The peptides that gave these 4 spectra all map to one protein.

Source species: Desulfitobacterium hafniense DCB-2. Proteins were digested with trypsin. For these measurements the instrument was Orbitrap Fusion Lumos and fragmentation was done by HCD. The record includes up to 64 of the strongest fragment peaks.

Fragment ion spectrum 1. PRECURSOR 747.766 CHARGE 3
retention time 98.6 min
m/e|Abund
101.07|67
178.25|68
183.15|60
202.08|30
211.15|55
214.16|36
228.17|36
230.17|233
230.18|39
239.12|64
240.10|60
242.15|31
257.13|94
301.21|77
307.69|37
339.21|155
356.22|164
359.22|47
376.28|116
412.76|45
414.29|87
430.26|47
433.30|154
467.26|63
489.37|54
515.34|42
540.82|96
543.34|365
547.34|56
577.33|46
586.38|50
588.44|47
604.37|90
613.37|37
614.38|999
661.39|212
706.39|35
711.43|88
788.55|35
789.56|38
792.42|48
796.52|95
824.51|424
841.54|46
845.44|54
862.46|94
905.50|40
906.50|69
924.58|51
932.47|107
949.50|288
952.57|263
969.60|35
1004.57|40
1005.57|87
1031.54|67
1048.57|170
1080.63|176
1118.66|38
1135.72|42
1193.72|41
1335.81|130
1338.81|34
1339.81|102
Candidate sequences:
* (tmt)-ALEAPLQQIVSNSGGNGK(tmt) 0.99
Identified fragments: 101.07 Q immonium; 183.15 PL-CO internal; 202.08 SN internal; 211.15 PL internal; 214.16 LQ-CO internal; 230.17 cleaved tag; 242.15 LQ internal; 257.13 QQ internal; 301.21 b1; 339.21 PLQ internal; 376.28 y1; 414.29 b2; 433.30 y2; 467.26 PLQQ internal; 515.34 a3; 543.34 b3; 547.34 y3; 586.38 a4; 604.37 y4; 614.38 b4; 661.39 y5; 711.43 b5; 796.52 a6; 824.51 b6; 845.44 y7-NH3; 862.46 y7; 905.50 y16-H2O^2+; 924.58 a7; 932.47 y8-NH3; 949.50 y8; 952.57 b7; 1031.54 y9-NH3; 1048.57 y9; 1080.63 b8; 1193.72 b9

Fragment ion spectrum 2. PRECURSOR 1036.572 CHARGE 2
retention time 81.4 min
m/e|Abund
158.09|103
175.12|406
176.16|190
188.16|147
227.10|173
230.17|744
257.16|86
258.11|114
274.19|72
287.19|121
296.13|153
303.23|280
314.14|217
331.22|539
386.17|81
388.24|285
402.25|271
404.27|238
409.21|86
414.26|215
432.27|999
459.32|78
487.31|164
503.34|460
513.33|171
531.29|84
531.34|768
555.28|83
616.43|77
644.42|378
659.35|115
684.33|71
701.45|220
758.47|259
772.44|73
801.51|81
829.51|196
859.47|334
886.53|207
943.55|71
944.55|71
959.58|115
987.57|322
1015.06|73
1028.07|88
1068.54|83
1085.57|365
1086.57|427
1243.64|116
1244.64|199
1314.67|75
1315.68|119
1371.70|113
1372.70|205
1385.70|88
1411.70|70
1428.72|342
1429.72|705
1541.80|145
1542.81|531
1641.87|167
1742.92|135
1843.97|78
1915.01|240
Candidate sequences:
* (tmt)-TTVLGGAGTPESIQEQVR 0.99
Identified fragments: 158.09 y1-NH3; 175.12 y1; 227.10 PE internal; 230.17 cleaved tag; 257.16 y2-NH3; 258.11 QE internal; 274.19 y2; 296.13 PES-H2O internal; 303.23 a1; 314.14 PES internal; 331.22 b1; 386.17 QEQ internal; 402.25 y3; 404.27 a2; 414.26 b2-H2O; 432.27 b2; 503.34 a3; 513.33 b3-H2O; 531.29 y4; 531.34 b3; 555.28 PESIQ internal; 616.43 a4; 644.42 b4; 659.35 y5; 684.33 PESIQE internal; 701.45 b5; 758.47 b6; 772.44 y6; 801.51 a7; 829.51 b7; 859.47 y7; 886.53 b8; 959.58 a9; 987.57 b9; 1028.07 p-NH3^2+; 1068.54 y9-NH3; 1085.57 y9; 1086.57 y9 13C; 1243.64 y11; 1314.67 y12; 1315.68 y12 13C; 1371.70 y13; 1411.70 y14-NH3; 1428.72 y14; 1541.80 y15

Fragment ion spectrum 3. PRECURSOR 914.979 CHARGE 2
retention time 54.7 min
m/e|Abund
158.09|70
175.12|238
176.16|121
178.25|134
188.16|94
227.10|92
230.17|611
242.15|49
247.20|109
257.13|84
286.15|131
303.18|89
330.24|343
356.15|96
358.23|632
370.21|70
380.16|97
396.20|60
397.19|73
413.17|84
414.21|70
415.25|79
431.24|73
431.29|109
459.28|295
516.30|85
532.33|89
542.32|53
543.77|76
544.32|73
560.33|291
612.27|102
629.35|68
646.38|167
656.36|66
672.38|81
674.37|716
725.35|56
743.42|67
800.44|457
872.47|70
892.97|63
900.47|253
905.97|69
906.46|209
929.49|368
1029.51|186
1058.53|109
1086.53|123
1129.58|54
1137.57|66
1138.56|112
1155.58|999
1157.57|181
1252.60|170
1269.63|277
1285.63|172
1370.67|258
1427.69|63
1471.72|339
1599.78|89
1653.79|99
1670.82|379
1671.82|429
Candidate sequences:
* (tmt)-QTTNPEEGAQLQQR 0.99
Identified fragments: 158.09 y1-NH3; 175.12 y1; 227.10 PE internal; 230.17 cleaved tag; 242.15 QL internal; 257.13 QQ internal; 286.15 y2-NH3; 303.18 y2; 330.24 a1; 356.15 PEE internal; 358.23 b1; 370.21 QLQ internal; 413.17 PEEG internal; 414.21 y3-NH3; 431.24 y3; 431.29 a2; 459.28 b2; 532.33 a3; 542.32 b3-H2O; 544.32 y4; 560.33 b3; 612.27 PEEGAQ internal; 646.38 a4; 656.36 b4-H2O; 672.38 y5; 674.37 b4; 743.42 y6; 800.44 y7; 872.47 a6; 900.47 b6; 905.97 p-H2O^2+; 906.46 p-NH3^2+; 929.49 y8; 1029.51 b7; 1058.53 y9; 1086.53 b8; 1129.58 a9; 1137.57 y10-H2O; 1138.56 y10-NH3; 1155.58 y10; 1157.57 b9; 1252.60 y11-NH3; 1269.63 y11; 1285.63 b10; 1370.67 y12; 1471.72 y13

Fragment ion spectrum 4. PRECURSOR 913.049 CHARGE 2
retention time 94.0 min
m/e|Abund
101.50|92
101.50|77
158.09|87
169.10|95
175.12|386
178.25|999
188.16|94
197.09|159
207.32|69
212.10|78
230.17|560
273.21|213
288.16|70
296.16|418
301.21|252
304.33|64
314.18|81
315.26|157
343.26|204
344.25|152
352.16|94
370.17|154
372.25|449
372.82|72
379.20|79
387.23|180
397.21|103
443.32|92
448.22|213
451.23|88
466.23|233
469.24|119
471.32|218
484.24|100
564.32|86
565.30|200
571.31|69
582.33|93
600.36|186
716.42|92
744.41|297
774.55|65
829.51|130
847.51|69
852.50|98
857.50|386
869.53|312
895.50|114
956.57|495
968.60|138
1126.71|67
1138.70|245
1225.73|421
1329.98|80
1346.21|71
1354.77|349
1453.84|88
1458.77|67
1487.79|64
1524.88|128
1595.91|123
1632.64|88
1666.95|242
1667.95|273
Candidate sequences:
* (tmt)-AAVESGIVPGGGTVLIR 0.99
Identified fragments: 158.09 y1-NH3; 175.12 y1; 212.10 PGG internal; 230.17 cleaved tag; 273.21 a1; 301.21 b1; 344.25 a2; 370.17 PGGGT internal; 372.25 b2; 443.32 a3; 469.24 PGGGTV internal; 471.32 b3; 600.36 b4; 716.42 a6; 744.41 b6; 829.51 a7; 852.50 y9-NH3; 857.50 b7; 869.53 y9; 956.57 b8; 968.60 y10; 1138.70 y12; 1225.73 y13; 1354.77 y14; 1453.84 y15; 1524.88 y16

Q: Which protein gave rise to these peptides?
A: 60 kDa chaperonin (Dhaf_0735, B8FW13).

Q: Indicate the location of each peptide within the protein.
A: TTVLGGAGTPESIQEQVR (320-337), QTTNPEEGAQLQQR (345-358), AAVESGIVPGGGTVLIR (395-411), ALEAPLQQIVSNSGGNGK (436-453).

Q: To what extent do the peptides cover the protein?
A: 67 of 515 residues, which is 13%.